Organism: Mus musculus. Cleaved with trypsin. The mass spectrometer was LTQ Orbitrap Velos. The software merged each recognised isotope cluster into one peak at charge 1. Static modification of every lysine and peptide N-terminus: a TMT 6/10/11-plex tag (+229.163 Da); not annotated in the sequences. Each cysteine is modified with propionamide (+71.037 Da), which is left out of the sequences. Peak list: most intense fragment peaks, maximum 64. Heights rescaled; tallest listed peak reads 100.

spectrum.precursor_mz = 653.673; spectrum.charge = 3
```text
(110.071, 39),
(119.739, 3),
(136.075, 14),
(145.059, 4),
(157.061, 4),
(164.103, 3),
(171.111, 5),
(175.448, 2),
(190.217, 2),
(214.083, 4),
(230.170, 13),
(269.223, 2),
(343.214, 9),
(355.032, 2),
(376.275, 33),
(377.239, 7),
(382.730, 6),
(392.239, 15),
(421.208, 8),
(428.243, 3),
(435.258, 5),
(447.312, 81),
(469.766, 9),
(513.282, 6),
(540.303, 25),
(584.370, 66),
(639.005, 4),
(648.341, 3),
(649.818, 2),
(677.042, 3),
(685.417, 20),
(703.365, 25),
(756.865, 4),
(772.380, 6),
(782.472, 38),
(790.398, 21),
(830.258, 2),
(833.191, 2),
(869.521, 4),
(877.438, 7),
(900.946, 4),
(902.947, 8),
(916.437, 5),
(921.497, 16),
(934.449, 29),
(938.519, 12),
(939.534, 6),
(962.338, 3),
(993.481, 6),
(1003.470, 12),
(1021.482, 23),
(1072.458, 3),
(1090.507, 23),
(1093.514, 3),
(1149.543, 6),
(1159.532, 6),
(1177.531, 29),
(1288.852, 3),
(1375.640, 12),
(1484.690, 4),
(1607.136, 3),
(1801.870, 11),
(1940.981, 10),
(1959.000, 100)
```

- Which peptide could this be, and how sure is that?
  FYYSSGSS(-18.01)SPTHAK
ID confidence: 0.85
Next best: FYYSSGSSS(-18.01)PTHAK, 0.05

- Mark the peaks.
  y1+ = 376.275; y2+ = 447.312; y3+ = 584.370; y4+ = 685.417; y4++ = 343.214; y5+ = 782.472; y6++ = 435.258; y7+ = 938.519; y7++ = 469.766; y8++ = 513.282; b1+ = 377.239; b2+ = 540.303; b3+ = 703.365; b4+ = 790.398; b5+ = 877.438; b6+ = 934.449; b7+ = 1021.482; b8+ = 1090.507; b9+ = 1177.531; b11+ = 1375.640; y5-H2O++ = 382.730; y7-NH3+ = 921.497; b4-H2O+ = 772.380; b6-H2O+ = 916.437; b7-H2O+ = 1003.470; b9-H2O+ = 1159.532; a7+ = 993.481; a9+ = 1149.543; parent+ = 1959.000; internal-SG = 145.059; internal-SS(-18.01) = 157.061; internal-GSS(-18.01) = 214.083; immonium H = 110.071; immonium Y = 136.075; cleaved tag = 230.170

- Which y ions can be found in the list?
  y1, y2, y3, y4, y5, y6, y7 and y8.

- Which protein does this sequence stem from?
  Claudin-11 (Cldn11, Q60771), residues 190 to 203.

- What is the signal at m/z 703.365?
  For m/z 703.365, the assignment is b3+: the first 3 residues (FYY), charge 1+.

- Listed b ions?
  b1, b2, b3, b4, b5, b6, b7, b8, b9 and b11.